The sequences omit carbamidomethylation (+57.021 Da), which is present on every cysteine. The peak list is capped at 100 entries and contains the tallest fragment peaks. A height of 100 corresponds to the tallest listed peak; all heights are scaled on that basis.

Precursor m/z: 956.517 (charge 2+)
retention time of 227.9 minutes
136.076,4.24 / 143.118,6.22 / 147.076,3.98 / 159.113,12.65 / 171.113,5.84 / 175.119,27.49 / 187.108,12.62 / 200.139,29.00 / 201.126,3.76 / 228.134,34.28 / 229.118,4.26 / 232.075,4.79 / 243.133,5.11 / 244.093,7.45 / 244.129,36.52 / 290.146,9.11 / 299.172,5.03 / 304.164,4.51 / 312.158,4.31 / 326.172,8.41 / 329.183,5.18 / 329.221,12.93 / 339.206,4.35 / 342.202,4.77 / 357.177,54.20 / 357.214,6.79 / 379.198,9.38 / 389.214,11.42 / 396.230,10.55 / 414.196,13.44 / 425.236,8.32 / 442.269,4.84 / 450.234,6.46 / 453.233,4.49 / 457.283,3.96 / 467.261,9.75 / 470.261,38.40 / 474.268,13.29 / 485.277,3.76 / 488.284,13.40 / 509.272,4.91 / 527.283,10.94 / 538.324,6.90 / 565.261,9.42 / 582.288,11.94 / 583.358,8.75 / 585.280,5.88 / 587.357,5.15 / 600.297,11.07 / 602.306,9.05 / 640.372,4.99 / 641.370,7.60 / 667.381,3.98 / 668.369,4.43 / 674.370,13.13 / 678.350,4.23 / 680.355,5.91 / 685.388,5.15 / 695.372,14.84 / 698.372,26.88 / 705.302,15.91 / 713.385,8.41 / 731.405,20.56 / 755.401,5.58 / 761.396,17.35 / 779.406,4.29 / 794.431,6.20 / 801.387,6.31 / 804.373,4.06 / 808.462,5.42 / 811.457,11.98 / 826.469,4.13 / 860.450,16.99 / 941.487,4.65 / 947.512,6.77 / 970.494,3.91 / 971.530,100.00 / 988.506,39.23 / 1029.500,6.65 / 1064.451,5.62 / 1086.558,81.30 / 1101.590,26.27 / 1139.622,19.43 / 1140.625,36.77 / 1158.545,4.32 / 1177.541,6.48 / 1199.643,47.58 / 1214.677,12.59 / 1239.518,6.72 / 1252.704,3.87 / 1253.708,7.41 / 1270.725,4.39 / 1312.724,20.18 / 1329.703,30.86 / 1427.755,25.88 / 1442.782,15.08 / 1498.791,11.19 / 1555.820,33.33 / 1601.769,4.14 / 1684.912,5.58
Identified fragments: 175.119: y1 +R; 290.146: y2 +D; 389.214: y3 +V; 488.284: y4 +V; 761.396: y6 +SW; 971.530: y8 +PI; 1086.558: y9 +D; 1199.643: y10 +I; 1312.724: y11 +L; 1427.755: y12 +D; 1498.791: y13 +A; 1555.820: y14 +G; 187.108: b2 +SV; 244.129: b3 +G; 357.214: b4 +L; 485.277: b6 +GA; 600.297: b7 +D; 713.385: b8 +L; 826.469: b9 +I; 941.487: b10 +D; 339.206: b4-H2O; 467.261: b6-H2O; 582.288: b7-H2O; 695.372: b8-H2O; 808.462: b9-H2O; 159.113: a2; 329.221: a4; 685.388: a8; 947.512: parent-H2O++; 143.118: int GL-CO; 171.113: int GL; 201.126: int IS; 228.134: int GLG; 229.118: int DL; 244.093: int GAD; 299.172: int GLGA; 326.172: int IDP; 342.202: int DLI; 357.177: int LGAD
Possible identities: {"SVGLGADLIDPISWVVDR": 0.99}
Chemical formula: C86H138N22O27 | Share of listed intensity explained: 52% | Backbone bonds with an ion: 14 of 17 | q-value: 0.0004 | Order not shown by the fragments: S1-V2, P11-I12, S13-W14

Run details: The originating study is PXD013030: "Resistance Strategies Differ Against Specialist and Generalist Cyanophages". Sample details: organism: Synechococcus; treatment: cyanophage infection. For digestion, trypsin was used. Precursors were fragmented using HCD; instrument: Q Exactive.